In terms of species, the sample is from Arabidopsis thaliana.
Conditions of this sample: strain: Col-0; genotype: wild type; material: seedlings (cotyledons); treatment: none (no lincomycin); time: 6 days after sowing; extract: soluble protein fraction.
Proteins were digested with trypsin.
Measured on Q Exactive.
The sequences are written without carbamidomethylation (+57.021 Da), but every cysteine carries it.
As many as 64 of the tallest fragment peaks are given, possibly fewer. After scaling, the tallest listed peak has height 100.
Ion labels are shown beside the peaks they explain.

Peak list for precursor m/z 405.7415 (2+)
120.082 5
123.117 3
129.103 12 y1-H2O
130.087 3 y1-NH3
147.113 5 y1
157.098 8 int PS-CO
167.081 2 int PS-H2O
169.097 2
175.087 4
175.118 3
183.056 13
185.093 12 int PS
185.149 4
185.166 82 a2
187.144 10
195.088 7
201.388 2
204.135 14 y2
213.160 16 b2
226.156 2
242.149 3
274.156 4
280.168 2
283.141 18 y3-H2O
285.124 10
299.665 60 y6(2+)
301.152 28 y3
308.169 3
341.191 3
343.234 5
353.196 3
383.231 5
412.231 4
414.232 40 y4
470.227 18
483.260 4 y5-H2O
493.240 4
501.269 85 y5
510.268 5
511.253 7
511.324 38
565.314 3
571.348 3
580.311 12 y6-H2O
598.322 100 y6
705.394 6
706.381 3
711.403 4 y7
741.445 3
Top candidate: VLPSLN(-nh3)GK
ID confidence: moderate
Measured neutral mass: 809.468 Da